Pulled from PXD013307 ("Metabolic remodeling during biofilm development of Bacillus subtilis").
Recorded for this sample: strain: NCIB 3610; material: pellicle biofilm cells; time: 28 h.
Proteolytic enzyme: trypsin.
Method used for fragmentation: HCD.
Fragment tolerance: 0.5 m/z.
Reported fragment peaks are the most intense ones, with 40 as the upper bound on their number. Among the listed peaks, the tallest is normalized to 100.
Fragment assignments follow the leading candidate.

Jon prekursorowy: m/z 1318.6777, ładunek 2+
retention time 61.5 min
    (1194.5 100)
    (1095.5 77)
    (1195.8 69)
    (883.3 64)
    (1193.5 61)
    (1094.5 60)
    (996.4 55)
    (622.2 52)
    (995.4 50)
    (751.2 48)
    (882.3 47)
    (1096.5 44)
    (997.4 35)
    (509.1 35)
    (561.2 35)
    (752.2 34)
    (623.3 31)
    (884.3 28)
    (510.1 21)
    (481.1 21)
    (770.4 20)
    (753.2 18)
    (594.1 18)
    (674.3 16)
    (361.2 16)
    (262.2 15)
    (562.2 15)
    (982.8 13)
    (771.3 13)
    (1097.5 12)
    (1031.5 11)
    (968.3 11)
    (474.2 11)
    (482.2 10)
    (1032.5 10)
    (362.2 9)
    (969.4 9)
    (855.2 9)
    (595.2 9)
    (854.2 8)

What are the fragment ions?
262.2 is y2 +DK | 361.2 is y3 +V | 474.2 is y4 +L | 561.2 is y5 +S | 674.3 is y6 +I | 1031.5 is y10 | 509.1 is b5 | 622.2 is b6 +L | 751.2 is b7 +E | 882.3 is b8 +M | 995.4 is b9 +I | 1094.5 is b10 +V | 1193.5 is b11 +V | 481.1 is a5 | 594.1 is a6 | 854.2 is a8 | 562.2 is y5 isotope

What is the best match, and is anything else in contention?
1. AGNEHLEMIVVPEWGSNVISLVDK - confident

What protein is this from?
Aldose 1-epimerase (galM, P39840), residues 18 to 41.

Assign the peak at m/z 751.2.
m/z 751.2 is due to b7, that is, the first 7 residues (AGNEHLE), charge 1+.

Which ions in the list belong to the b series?
b5, b6, b7, b8, b9, b10 and b11.